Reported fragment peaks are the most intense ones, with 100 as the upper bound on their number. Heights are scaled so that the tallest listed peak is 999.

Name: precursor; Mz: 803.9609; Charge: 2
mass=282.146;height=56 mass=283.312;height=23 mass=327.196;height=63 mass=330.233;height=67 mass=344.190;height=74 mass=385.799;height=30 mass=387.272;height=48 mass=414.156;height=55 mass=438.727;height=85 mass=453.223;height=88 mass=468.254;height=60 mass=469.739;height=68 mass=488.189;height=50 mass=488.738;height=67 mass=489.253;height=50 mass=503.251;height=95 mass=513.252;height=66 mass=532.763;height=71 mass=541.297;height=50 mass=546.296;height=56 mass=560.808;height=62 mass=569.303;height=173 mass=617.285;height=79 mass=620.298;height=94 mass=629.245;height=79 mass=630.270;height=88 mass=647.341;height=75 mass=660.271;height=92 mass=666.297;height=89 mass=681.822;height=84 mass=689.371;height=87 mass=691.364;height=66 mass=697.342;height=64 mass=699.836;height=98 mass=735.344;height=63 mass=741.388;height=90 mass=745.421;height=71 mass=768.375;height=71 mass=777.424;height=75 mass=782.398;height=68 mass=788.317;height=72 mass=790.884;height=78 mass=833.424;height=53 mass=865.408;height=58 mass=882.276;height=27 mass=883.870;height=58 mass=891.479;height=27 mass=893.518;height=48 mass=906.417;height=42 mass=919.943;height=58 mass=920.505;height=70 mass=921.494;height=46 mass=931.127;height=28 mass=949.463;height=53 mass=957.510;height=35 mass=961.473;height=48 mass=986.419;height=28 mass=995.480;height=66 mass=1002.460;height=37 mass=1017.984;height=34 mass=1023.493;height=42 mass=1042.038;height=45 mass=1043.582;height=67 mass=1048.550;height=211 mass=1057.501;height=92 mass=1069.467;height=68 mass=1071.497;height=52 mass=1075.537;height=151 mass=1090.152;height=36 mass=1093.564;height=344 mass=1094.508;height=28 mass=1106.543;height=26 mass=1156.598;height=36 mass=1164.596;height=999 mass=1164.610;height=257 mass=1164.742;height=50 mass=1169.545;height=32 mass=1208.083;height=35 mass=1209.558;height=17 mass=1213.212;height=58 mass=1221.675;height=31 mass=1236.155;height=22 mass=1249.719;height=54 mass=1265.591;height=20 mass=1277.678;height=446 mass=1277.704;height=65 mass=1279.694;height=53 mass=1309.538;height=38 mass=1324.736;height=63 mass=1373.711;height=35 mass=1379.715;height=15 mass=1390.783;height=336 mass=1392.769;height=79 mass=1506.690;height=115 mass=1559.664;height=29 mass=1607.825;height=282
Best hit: GITSRPEPPSAAILVV
Confidence in the match: fair, 75%
Other contenders: another sequence or form, speculative, 25%
Labelled peaks:
ion	m/z
PPS internal	282.146
y3	330.233
b9++	468.254
b10-NH3++	503.251
b7	741.388
b15++	745.421
b11-H2O	1075.537
b11	1093.564
b12	1164.596
b13	1277.678
b14	1390.783

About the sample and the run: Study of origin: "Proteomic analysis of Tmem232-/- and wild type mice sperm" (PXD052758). organism=Mus musculus. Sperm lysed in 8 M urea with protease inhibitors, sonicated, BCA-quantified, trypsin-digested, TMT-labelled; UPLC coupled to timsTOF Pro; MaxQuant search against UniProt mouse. Recorded for this sample: material: sperm from caudal epididymis; time: 8 weeks old; multiplexed genotypes: Tmem232 knockout and wild type. Proteins were subjected to digestion with trypsin. The spectra were recorded on timsTOF Pro. The software merged each recognised isotope cluster into one peak at charge 1.